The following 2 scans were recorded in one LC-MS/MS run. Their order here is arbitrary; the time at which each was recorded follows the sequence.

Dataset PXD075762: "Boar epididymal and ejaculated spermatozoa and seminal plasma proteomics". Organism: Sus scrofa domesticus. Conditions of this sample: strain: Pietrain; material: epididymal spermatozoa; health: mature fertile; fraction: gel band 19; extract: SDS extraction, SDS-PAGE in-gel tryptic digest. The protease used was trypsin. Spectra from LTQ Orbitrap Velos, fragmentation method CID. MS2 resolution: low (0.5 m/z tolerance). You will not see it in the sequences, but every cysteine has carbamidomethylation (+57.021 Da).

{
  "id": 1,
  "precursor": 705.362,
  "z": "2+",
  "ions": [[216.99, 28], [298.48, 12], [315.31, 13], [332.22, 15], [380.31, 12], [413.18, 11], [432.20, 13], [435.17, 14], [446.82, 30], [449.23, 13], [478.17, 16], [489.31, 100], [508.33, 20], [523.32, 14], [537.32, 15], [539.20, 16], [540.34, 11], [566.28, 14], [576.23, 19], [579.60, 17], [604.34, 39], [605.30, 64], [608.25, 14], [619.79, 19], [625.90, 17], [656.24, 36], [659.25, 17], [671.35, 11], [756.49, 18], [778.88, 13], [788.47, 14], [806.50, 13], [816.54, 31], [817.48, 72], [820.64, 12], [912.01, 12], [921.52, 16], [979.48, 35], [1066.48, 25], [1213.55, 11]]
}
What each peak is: 413.18 [b4-H2O], 489.31 [y3], 576.23 [b5-H2O], 604.34 [y4], 656.24 [y10 2+], 788.47 [b7-H2O], 806.50 [b7], 816.54 [y6], 921.52 [b8], 979.48 [y7], 1066.48 [y8], 1213.55 [y9]
Best hit: VPFSYLVDQWR [99%]
RT: 75.3 min

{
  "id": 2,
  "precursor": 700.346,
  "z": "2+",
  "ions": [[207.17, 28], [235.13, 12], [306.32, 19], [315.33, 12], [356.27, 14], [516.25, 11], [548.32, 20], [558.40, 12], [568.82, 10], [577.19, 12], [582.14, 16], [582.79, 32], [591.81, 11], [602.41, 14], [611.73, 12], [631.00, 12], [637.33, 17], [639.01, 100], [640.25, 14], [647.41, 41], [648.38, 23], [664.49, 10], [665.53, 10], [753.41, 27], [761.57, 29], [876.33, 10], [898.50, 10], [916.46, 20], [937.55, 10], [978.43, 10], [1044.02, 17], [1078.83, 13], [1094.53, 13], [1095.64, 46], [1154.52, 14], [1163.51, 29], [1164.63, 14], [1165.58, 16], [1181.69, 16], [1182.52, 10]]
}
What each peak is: 306.32 [y3], 356.27 [b3], 639.01 [y6], 647.41 [b5], 648.38 [b5 M+1], 753.41 [y7], 761.57 [b6], 898.50 [y8-H2O], 916.46 [y8], 978.43 [b8-NH3], 1094.53 [b9], 1154.52 [y10-H2O], 1163.51 [b10-H2O], 1181.69 [b10], 1182.52 [b10 M+1]
Best hit: NIQQYNSFVSLS [99%]
RT: 69.8 min